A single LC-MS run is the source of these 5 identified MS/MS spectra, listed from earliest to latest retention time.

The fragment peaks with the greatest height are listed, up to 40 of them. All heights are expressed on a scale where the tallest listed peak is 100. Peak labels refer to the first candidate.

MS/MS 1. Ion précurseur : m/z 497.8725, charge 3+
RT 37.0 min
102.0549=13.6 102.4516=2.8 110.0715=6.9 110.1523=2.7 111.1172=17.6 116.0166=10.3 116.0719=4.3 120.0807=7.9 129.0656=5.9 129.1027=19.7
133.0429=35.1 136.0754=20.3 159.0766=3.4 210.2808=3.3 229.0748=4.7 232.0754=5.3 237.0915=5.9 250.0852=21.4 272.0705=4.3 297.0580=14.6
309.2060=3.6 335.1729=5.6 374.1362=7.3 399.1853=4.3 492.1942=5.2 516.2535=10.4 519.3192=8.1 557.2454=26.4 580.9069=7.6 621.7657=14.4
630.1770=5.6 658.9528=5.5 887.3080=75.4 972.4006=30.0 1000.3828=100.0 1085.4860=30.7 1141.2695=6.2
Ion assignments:
m/z 250.0852: y2 +C(cam)A
m/z 887.3080: b7
m/z 1000.3828: b8 +L
m/z 557.2454: b9++ +L
m/z 621.7657: b10++ +E
m/z 232.0754: y2-H2O
m/z 972.4006: a8
m/z 492.1942: precursor-NH3+++
m/z 102.0549: immonium E
m/z 110.0715: immonium H
m/z 133.0429: immonium C(cam)
Best match: KEC(cam)C(cam)HGDLLEC(cam)A
Est. probability: 90%
Other possibilities: none in contention

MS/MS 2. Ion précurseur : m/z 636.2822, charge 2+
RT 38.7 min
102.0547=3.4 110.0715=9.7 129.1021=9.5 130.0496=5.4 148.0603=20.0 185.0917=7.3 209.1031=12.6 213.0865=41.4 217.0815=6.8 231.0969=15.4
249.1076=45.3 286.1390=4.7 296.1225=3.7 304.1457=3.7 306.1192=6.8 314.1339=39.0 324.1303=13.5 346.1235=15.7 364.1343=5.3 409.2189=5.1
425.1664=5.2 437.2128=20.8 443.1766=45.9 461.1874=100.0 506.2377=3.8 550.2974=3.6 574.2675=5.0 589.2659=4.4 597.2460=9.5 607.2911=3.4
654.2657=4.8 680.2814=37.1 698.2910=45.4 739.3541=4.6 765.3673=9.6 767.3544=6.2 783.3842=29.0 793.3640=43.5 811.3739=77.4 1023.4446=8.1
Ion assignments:
m/z 148.0603: y1 +E
m/z 249.1076: y2 +T
m/z 364.1343: y3 +D
m/z 461.1874: y4 +P
m/z 574.2675: y5 +L
m/z 209.1031: b2 +HA
m/z 324.1303: b3 +D
m/z 437.2128: b4 +I
m/z 597.2460: b5 +C(cam)
m/z 698.2910: b6 +T
m/z 811.3739: b7 +L
m/z 1023.4446: b9 +PD
m/z 130.0496: y1-H2O
m/z 231.0969: y2-H2O
m/z 346.1235: y3-H2O
m/z 443.1766: y4-H2O
m/z 306.1192: b3-H2O
m/z 680.2814: b6-H2O
m/z 793.3640: b7-H2O
m/z 409.2189: a4
m/z 783.3842: a7
m/z 185.0917: PD-CO internal
m/z 213.0865: PD internal
m/z 217.0815: DT internal
m/z 296.1225: PDT-H2O internal
m/z 314.1339: PDT internal
m/z 102.0547: immonium E
m/z 110.0715: immonium H
Best match: HADIC(cam)TLPDTE
Est. probability: 99%
Other possibilities: none in contention

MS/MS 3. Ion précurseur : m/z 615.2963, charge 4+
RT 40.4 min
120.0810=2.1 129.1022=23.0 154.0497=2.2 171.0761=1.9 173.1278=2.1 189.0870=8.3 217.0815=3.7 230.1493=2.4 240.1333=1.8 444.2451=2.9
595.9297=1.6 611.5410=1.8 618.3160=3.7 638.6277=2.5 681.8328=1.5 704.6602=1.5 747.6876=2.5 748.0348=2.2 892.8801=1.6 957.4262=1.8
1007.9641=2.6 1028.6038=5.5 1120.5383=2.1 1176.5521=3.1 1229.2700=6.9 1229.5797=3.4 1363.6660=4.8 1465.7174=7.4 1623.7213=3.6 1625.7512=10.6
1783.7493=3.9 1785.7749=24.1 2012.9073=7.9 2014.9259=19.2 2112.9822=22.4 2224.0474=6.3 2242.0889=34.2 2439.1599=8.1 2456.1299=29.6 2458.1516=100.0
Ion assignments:
m/z 618.3160: y10++
m/z 1465.7174: y12 +TE
m/z 1625.7512: y13 +C(cam)
m/z 1785.7749: y14 +C(cam)
m/z 595.9297: y14+++
m/z 957.4262: y15++ +K
m/z 638.6277: y15+++
m/z 2014.9259: y16 +T
m/z 1007.9641: y16++
m/z 2242.0889: y18 +KV
m/z 748.0348: y18+++
m/z 217.0815: b2 +SE
m/z 444.2451: b4 +KV
m/z 2224.0474: y18-H2O
m/z 189.0870: a2
m/z 1229.5797: precursor++
m/z 2458.1516: precursor
m/z 120.0810: immonium F
Best match: SEKVTKC(cam)C(cam)TESLVNRRPC(cam)FS
Est. probability: 90%
Other possibilities: none in contention

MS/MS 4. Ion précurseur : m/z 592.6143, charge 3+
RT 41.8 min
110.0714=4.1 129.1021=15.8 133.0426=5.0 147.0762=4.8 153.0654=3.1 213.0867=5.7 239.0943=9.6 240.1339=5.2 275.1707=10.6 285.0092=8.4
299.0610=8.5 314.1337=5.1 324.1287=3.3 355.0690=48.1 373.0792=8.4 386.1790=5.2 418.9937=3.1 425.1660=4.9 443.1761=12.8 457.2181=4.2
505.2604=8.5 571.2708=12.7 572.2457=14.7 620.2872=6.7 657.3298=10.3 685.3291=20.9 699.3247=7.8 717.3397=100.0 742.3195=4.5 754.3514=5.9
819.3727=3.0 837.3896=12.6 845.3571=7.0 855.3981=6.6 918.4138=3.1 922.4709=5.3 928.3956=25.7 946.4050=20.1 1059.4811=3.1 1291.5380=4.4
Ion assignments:
m/z 147.0762: y1 +Q
m/z 275.1707: y2 +K
m/z 505.2604: y4 +TE
m/z 620.2872: y5 +D
m/z 717.3397: y6 +P
m/z 386.1790: b3 +TFH
m/z 457.2181: b4 +A
m/z 572.2457: b5 +D
m/z 685.3291: b6 +I
m/z 845.3571: b7 +C(cam)
m/z 946.4050: b8 +T
m/z 1059.4811: b9 +L
m/z 699.3247: y6-H2O
m/z 928.3956: b8-H2O
m/z 657.3298: a6
m/z 918.4138: a8
m/z 213.0867: PD internal
m/z 314.1337: PDT internal
m/z 324.1287: HAD internal
m/z 443.1761: PDTE internal
m/z 571.2708: PDTEK internal
m/z 110.0714: immonium H
m/z 133.0426: immonium C(cam)
Best match: TFHADIC(cam)TLPDTEKQ
Est. probability: 99%
Other possibilities: none in contention

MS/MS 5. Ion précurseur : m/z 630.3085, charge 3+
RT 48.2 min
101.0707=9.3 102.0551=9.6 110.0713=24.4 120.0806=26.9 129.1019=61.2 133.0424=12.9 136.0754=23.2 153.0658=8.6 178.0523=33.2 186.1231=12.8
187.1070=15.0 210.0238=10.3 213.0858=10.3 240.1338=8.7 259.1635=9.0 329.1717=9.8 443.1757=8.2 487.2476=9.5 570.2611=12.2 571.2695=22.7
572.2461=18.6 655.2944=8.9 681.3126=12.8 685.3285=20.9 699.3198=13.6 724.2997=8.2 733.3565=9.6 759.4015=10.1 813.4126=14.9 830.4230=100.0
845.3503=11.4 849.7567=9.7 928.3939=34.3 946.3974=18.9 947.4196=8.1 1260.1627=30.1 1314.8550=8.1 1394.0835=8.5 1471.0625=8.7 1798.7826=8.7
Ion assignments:
m/z 830.4230: y7
m/z 572.2461: b5
m/z 685.3285: b6 +I
m/z 845.3503: b7 +C(cam)
m/z 946.3974: b8 +T
m/z 928.3939: b8-H2O
m/z 443.1757: PDTE internal
m/z 487.2476: TEKQ internal
m/z 571.2695: PDTEK internal
m/z 101.0707: immonium Q
m/z 102.0551: immonium E
m/z 110.0713: immonium H
m/z 120.0806: immonium F
m/z 133.0424: immonium C(cam)
Best match: TFHADIC(cam)TLPDTEKQI
Est. probability: 90%
Other possibilities: none in contention

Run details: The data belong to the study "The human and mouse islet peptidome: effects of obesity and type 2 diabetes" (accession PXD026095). The study covers Homo sapiens and Mus musculus. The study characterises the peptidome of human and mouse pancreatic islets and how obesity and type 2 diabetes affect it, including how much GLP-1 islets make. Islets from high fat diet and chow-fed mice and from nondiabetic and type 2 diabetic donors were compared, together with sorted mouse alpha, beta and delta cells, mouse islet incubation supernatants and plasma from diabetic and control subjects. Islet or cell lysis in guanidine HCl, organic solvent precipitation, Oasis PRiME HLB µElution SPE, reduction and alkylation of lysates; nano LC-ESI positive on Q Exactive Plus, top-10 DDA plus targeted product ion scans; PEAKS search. Undigested sample; no protease applied.